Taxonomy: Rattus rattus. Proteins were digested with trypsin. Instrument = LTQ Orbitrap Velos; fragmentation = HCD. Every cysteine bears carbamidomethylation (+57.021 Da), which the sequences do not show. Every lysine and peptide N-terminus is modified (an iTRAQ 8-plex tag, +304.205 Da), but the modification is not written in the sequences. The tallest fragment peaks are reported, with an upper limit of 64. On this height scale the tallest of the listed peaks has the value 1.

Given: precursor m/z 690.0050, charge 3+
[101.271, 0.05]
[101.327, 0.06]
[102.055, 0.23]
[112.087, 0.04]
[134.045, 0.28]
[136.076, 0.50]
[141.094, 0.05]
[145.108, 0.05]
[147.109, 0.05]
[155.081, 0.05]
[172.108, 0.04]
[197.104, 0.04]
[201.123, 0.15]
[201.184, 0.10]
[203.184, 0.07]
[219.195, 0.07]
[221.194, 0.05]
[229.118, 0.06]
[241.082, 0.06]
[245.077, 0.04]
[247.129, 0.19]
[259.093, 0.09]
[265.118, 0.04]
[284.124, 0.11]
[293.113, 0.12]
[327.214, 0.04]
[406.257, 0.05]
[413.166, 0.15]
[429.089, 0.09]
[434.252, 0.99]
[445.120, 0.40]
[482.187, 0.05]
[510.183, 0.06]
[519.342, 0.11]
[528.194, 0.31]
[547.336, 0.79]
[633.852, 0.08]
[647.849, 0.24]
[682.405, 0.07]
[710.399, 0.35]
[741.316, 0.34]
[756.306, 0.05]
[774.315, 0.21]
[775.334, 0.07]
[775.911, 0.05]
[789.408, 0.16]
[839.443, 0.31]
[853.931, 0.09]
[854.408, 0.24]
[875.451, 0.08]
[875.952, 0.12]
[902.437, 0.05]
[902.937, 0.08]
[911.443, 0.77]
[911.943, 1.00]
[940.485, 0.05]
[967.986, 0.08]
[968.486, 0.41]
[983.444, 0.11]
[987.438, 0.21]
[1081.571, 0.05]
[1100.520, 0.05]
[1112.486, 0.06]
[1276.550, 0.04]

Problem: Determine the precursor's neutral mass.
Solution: Taking the proton mass 1.00728 off the m/z and then multiplying by 3 gives 2066.993 Da.

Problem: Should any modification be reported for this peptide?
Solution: None.

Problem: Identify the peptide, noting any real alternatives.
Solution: EIYEELGRPGEEDLD (prob. 99%)

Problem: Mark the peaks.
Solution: 134.05 (y1); 247.13 (y2); 774.32 (y7); 987.44 (y9); 1100.52 (y10); 434.25 (b1); 547.34 (b2); 710.40 (b3); 839.44 (b4); 968.49 (b5); 1081.57 (b6); 647.85 (b8++); 789.41 (b11++); 853.93 (b12++); 911.44 (b13++); 967.99 (b14++); 229.12 (y2-H2O); 756.31 (y7-H2O); 902.44 (b13-H2O++); 902.94 (b13-NH3++); 406.26 (a1); 519.34 (a2); 682.41 (a3); 940.49 (a5); 155.08 (internal PG); 241.08 (internal EE-H2O); 245.08 (internal ED); 259.09 (internal EE); 265.12 (internal YE-CO); 284.12 (internal PGE); 293.11 (internal YE); 327.21 (internal LGR); 413.17 (internal PGEE); 528.19 (internal PGEED); 102.06 (imm E); 112.09 (imm R-NH3); 136.08 (imm Y); 911.94 (b13++ iso1)

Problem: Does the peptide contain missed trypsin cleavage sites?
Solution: No missed cleavages.

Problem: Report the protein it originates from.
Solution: Zinc finger MYM-type containing 3 (Zmym3, A0A8I6A895, Rattus norvegicus), residues 1357 to 1371.

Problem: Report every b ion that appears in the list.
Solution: b1, b2, b3, b4, b5, b6, b8, b11, b12, b13 and b14.

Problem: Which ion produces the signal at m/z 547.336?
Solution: The ion at m/z 547.336 is b2, corresponding to the first 2 residues (EI), charge 1+.